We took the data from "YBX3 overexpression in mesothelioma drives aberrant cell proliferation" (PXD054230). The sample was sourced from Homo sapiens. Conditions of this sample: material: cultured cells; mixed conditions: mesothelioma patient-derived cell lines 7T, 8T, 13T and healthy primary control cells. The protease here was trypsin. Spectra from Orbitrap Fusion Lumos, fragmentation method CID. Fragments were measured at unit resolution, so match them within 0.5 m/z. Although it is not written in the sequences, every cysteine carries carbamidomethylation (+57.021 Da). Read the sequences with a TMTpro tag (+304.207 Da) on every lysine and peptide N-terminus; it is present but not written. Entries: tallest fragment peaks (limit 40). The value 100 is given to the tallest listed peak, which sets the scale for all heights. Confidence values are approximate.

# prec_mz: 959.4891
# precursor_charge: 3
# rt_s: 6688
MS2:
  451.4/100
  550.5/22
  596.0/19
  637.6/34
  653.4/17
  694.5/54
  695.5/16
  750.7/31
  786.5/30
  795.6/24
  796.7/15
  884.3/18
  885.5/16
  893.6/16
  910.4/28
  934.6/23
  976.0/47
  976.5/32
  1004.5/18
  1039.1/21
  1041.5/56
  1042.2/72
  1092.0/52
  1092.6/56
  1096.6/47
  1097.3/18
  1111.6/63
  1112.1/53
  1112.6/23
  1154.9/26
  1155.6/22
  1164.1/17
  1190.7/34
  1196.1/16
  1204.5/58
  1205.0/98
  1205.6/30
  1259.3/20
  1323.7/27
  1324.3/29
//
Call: YLDGMDSDFTSMTSLLTGSVK (0.90)
Formula: C113[13C]14H204N24[15N]4O42S2
Calculated monoisotopic mass: 2875.4480 Da
Precursor mass error: -0.9 ppm
Intensity explained: 44%
Bonds covered: 7 of 20
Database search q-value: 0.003
Ion assignments:
451.4	y1
550.5	y2
637.6	y3
694.5	y4
695.5	y4 iso1
795.6	y5
796.7	y5 iso1
884.3	b5
976.0	b15-H2O(2+)
1041.5	b16(2+)
1092.0	b17(2+)
1111.6	b18-H2O(2+)
1164.1	b19(2+)
1205.0	y20(2+)